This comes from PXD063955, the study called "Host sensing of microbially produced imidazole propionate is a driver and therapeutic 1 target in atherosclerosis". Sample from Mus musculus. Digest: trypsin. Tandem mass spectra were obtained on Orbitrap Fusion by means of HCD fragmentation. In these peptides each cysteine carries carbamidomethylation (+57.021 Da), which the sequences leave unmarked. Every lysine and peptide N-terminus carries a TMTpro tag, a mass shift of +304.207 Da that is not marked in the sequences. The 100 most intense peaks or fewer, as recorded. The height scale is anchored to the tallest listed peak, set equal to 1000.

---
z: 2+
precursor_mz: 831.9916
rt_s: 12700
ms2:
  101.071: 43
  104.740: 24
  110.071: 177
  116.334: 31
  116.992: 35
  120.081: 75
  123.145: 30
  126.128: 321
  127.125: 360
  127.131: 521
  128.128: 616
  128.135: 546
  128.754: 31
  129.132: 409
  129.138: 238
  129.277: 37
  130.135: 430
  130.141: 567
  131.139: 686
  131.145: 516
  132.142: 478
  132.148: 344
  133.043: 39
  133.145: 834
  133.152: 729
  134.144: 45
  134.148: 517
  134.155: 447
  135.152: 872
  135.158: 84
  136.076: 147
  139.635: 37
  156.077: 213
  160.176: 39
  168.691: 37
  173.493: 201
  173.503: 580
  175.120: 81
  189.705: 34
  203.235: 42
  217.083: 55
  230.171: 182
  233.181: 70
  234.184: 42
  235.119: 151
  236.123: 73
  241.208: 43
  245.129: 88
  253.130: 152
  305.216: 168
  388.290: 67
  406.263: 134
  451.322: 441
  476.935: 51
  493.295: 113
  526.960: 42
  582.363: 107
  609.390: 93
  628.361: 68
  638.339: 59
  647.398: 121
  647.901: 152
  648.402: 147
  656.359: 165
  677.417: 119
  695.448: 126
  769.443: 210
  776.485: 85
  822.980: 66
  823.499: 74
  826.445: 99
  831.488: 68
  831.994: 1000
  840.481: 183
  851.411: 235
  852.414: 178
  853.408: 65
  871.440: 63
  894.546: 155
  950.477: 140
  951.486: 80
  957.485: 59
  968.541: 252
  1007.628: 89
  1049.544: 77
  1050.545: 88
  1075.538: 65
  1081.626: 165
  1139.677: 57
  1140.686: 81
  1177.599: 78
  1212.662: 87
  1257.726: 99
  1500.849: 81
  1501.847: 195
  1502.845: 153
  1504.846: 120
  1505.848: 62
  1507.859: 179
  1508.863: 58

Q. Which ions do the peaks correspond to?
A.
m/z 451.322: y1 +K
m/z 582.363: y2 +M
m/z 695.448: y3 +L
m/z 823.499: y4 +Q
m/z 894.546: y5 +A
m/z 1007.628: y6 +I
m/z 1257.726: y8 +SY
m/z 406.263: b1 +T
m/z 493.295: b2 +S
m/z 656.359: b3 +Y
m/z 769.443: b4 +I
m/z 840.481: b5 +A
m/z 968.541: b6 +Q
m/z 1081.626: b7 +L
m/z 1212.662: b8 +M
m/z 628.361: a3
m/z 831.994: p++
m/z 101.071: imm(Q)
m/z 136.076: imm(Y)
m/z 305.216: intact tag
m/z 126.128: reporter ion
m/z 127.125: reporter ion
m/z 127.131: reporter ion
m/z 128.128: reporter ion
m/z 128.135: reporter ion
m/z 129.132: reporter ion
m/z 129.138: reporter ion
m/z 130.135: reporter ion
m/z 130.141: reporter ion
m/z 131.139: reporter ion
m/z 131.145: reporter ion
m/z 132.142: reporter ion
m/z 132.148: reporter ion
m/z 133.145: reporter ion
m/z 133.152: reporter ion
m/z 134.144: reporter ion
m/z 134.148: reporter ion
m/z 134.155: reporter ion
m/z 135.152: reporter ion
m/z 135.158: reporter ion

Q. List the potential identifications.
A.
- TSYIAQLMK - 0.99

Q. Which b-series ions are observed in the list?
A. b1, b2, b3, b4, b5, b6, b7 and b8.

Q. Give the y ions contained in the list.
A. y1, y2, y3, y4, y5, y6 and y8.

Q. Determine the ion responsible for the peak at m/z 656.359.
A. For m/z 656.359, the assignment is b3: the first 3 residues (TSY), charge 1+.